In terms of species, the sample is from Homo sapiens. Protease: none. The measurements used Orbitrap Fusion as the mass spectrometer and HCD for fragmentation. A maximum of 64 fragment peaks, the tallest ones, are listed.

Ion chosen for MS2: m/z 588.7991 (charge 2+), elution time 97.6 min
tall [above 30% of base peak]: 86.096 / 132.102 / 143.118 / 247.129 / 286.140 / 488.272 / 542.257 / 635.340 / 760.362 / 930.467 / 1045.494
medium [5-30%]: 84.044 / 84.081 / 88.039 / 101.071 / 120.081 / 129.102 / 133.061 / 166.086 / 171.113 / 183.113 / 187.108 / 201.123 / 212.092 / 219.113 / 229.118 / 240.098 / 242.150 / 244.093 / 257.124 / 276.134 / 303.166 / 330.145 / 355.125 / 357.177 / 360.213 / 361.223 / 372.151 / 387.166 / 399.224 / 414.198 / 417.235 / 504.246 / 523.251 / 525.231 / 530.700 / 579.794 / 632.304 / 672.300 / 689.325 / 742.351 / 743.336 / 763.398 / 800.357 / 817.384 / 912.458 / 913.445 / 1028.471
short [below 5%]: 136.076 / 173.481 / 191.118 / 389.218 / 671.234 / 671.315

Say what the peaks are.
m/z 132.102: y1
m/z 247.129: y2
m/z 360.213: y3
m/z 417.235: y4
m/z 488.272: y5
m/z 635.340: y6
m/z 763.398: y7
m/z 171.113: b2
m/z 286.140: b3
m/z 414.198: b4
m/z 542.257: b5
m/z 689.325: b6
m/z 760.362: b7
m/z 817.384: b8
m/z 930.467: b9
m/z 1045.494: b10
m/z 229.118: y2-18
m/z 399.224: y4-18
m/z 525.231: b5-17
m/z 671.315: b6-18
m/z 672.300: b6-17
m/z 742.351: b7-18
m/z 743.336: b7-17
m/z 800.357: b8-17
m/z 912.458: b9-18
m/z 913.445: b9-17
m/z 1028.471: b10-17
m/z 143.118: a2
m/z 579.794: p-18^2
m/z 191.118: FA-28 internal
m/z 219.113: FA internal
m/z 242.150: AGL internal
m/z 244.093: DQ internal
m/z 257.124: QQ internal
m/z 276.134: QF internal
m/z 357.177: LDQ internal
m/z 372.151: DQQ internal
m/z 389.218: FAGL internal
m/z 84.044: immonium Q-17
m/z 86.096: immonium L/I
m/z 88.039: immonium D
m/z 101.071: immonium Q
m/z 120.081: immonium F

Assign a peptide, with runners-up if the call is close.
GLDQQFAGLDL, near certain

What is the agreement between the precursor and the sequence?
Since the calculated m/z is 588.7984, the error works out to +1.2 ppm.